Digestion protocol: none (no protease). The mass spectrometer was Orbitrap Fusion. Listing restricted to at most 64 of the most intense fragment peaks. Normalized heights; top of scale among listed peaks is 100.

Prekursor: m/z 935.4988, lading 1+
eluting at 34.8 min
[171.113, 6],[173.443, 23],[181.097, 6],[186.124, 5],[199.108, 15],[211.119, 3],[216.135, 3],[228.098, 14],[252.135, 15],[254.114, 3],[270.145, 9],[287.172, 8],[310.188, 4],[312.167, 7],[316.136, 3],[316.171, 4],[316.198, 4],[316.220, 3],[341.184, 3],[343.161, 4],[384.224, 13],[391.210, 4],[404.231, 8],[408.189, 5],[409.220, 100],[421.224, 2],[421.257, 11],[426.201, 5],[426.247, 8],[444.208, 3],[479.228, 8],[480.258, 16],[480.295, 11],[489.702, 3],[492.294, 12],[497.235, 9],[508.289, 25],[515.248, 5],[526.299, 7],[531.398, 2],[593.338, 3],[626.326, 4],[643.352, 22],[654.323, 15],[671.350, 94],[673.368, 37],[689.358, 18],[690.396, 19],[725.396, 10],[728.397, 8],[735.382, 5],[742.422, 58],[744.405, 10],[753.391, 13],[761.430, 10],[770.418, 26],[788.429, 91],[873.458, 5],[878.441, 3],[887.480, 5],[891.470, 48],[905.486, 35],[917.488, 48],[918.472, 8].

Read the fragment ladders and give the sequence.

Taking the precursor at m/z 935.4988 with its charge of 1+, we get a neutral mass of 934.492 Da.

y series | from C-terminus | start H2O + H+ (19.018):
y? 421.257: +402.239 = a stretch of undetermined residues
y? 492.294: +71.037 = A
y? 593.338: +101.044 = T
y? 690.396: +97.058 = P
y? 761.430: +71.034 = A
The gap from the last y ion to the whole peptide (MH+) is 174.07, which corresponds to possibly S + S

b series, N-terminal end first, starting from the mass of a proton (1.007):
b? 343.161: +342.154 = a stretch of undetermined residues
b? 444.208: +101.047 = T
b? 515.248: +71.040 = A
b? 671.350: +156.102 = R
b? 770.418: +99.068 = V
The whole peptide (MH+ - H2O) lies 147.07 above the last b ion, matching F

The steps fix [174.07]APTARVF, where a mass stands for residues that they leave open.

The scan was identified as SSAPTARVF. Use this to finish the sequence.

174.07 = SS (calculated 174.064)
Peptide mass: 934.487 Da (calculated).

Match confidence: firm
Ions assigned:
252.135	internal APT-H2O
270.145	internal APT
341.184	internal APTA
343.161	b(4)
421.257	y(3)
426.201	b(5)-H2O
426.247	internal PTAR
444.208	b(5)
492.294	y(4)
497.235	b(6)-H2O
515.248	b(6)
593.338	y(5)
643.352	a(7)
654.323	b(7)-NH3
671.350	b(7)
673.368	y(6)-NH3
690.396	y(6)
742.422	a(8)
744.405	y(7)-NH3
753.391	b(8)-NH3
761.430	y(7)
770.418	b(8)
917.488	p-H2O
918.472	p-NH3